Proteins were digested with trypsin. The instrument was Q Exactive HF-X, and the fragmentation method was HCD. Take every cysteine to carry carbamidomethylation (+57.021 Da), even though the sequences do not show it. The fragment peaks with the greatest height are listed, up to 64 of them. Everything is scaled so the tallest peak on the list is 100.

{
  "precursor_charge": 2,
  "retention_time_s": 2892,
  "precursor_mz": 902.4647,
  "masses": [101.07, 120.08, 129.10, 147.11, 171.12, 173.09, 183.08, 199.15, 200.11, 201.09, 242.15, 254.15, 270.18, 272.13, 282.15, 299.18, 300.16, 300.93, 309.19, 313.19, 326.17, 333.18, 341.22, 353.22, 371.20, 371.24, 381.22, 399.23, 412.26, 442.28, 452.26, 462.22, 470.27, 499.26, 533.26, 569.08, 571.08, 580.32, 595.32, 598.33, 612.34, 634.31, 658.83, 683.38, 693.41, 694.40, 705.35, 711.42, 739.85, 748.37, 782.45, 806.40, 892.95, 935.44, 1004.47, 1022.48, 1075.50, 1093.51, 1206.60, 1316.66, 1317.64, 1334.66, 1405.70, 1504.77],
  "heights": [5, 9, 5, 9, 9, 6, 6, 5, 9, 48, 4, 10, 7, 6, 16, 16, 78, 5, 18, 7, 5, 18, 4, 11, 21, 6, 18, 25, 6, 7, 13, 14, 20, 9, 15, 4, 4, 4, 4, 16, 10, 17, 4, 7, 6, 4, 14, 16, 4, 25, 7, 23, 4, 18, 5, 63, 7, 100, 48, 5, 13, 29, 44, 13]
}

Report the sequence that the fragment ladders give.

Precursor: m/z 902.4647; charge: 2+; neutral mass: 1802.915 Da.

y ladder, starting at 19.018 for water plus a proton, read from the C-terminus:
y1 147.11: +128.09 = K
y? 333.18: +186.07 = a mass that would fit W, or A + D, or E + G
y? 462.22: +129.04 = E
y? 533.26: +71.04 = A
y? 634.31: +101.05 = T
y? 705.35: +71.04 = A
y? 806.40: +101.05 = T
y? 935.44: +129.04 = E
y? 1022.48: +87.04 = S
y? 1093.51: +71.03 = A
y? 1206.60: +113.09 = L/I
y? 1334.66: +128.06 = Q
y? 1405.70: +71.04 = A
y? 1504.77: +99.07 = V
Taking the last y ion from MH+ leaves 299.15 = a mass that would fit L/I + W

Start at 1.007 (a proton) and follow the b series from the N-terminus:
b2 201.09: +200.08 = a mass that would fit A + E
b3 300.16: +99.07 = V
b4 399.23: +99.07 = V
b5 470.27: +71.04 = A
b6 598.33: +128.06 = Q
b7 711.42: +113.09 = L/I
b8 782.45: +71.03 = A

These singly charged ions give only part of the sequence: [200.08]VVAQLASETATAE[186.07]K. L stands for leucine or isoleucine, which have the same mass.

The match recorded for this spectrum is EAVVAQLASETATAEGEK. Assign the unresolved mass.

EA weighs 200.080, for the gap of 200.08.
GE weighs 186.064, for the gap of 186.07.
Total: 1802.890 Da calculated, 1802.915 Da from the precursor.

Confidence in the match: 0.99
Peak identities: y11 1093.51 | b3 300.16 | y10 1022.48 | y12 1206.60 | b2 201.09 | y14 1405.70 | y13 1334.66 | b4 399.23 | y8 806.40 | b5 470.27 | y9 935.44 | b4-H2O 381.22 | y3 333.18 | y6 634.31 | b7 711.42 | b3-H2O 282.15 | b6 598.33 | internal VAQ 299.18 | y5 533.26 | y4 462.22 | y7 705.35 | y13-NH3 1317.64 | y15 1504.77 | b5-H2O 452.26 | internal AV 171.12 | internal AQ 200.11 | y1 147.11 | y11-H2O 1075.50 | internal AVV 270.18 | b8 782.45 | internal AQL 313.19 | b7-H2O 693.41 | b2-H2O 183.08 | internal VAQL 412.26 | a2 173.09 | a4 371.24 | y1-H2O 129.10 | internal VV 199.15 | Imm-Q 101.07 | y10-H2O 1004.47 | y13-H2O 1316.66 | b6-H2O 580.32 | y13-H2O++ 658.83 | internal AVVA 341.22 | internal QL 242.15